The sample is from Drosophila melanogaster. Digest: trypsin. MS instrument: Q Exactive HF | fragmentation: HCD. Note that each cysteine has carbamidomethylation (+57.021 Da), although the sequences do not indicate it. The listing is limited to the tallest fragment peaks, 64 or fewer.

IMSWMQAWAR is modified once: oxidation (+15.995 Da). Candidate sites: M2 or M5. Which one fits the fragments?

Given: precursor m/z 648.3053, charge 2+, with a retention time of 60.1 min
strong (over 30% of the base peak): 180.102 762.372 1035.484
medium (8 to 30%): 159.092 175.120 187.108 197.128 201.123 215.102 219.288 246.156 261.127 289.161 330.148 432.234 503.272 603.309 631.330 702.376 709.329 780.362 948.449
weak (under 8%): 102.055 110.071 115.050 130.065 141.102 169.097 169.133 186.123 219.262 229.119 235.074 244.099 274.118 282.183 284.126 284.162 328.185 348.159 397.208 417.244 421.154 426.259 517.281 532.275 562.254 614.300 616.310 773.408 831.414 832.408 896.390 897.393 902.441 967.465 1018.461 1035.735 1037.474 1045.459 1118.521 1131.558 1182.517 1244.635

The residue carrying it is M2: IM[+15.9949]SWMQAWAR. A fit to y6 at 762.372, y7 at 948.449 and y8 at 1035.484 is obtained with M2 and not with M5.

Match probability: 0.99
Peak identities: [(159.092, "W immonium"), (175.120, "y1"), (197.128, "b2-CH4SO"), (235.074, "internal-M[+15.9949]S"), (246.156, "y2"), (261.127, "b2"), (274.118, "internal-SW"), (284.162, "b3-CH4SO"), (330.148, "b3-H2O"), (348.159, "b3"), (421.154, "internal-M[+15.9949]SW"), (432.234, "y3"), (503.272, "y4"), (614.300, "y5-NH3"), (616.310, "precursor-CH4SO++"), (631.330, "y5"), (762.372, "y6"), (948.449, "y7"), (1018.461, "y8-NH3"), (1035.484, "y8"), (1118.521, "y9-CH4SO"), (1182.517, "y9")]
Probable second peptide in the scan: DVLSVAFSADNR, 2+, precursor 647.32. Ions: b2 215.102, y2 289.161, b3 328.185, y5 562.254, y6 709.329, y7 780.362